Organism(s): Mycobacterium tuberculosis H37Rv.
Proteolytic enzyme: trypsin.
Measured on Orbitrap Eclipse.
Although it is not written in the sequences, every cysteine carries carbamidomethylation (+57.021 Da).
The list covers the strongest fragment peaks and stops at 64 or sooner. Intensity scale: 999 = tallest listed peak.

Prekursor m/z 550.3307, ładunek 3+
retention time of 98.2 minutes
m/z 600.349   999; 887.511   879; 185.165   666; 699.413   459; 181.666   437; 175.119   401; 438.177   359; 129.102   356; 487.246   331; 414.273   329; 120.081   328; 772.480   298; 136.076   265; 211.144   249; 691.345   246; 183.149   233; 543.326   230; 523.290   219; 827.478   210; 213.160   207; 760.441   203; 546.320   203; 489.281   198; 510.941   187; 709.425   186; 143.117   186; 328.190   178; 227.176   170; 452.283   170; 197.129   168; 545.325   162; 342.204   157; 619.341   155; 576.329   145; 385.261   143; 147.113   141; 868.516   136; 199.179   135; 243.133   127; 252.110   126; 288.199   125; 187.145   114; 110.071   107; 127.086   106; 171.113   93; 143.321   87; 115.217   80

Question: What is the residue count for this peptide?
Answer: The peptide is 17 residues long.

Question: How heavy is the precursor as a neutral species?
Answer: First m/z − 1.00728, then × 3: 1647.970 Da.

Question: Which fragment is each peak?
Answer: 143.12 (a2) | 171.11 (b2) | 175.12 (y1) | 288.20 (y2) | 385.26 (y3) | 543.33 (y5) | 600.35 (y6) | 699.41 (y7) | 709.43 (b8) | 827.48 (y8)

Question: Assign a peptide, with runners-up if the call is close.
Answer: LGSAVAPLLQVGGTPLR, probability 99%

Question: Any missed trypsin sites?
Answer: Missed cleavages: none.

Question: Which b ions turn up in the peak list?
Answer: b2 and b8.

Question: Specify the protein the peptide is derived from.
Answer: Conserved protein (Rv1191, O05293), residues 149 to 165.

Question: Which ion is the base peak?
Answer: The signal at m/z 600.349 corresponds to y6, namely the last 6 residues (GGTPLR), charge 1+.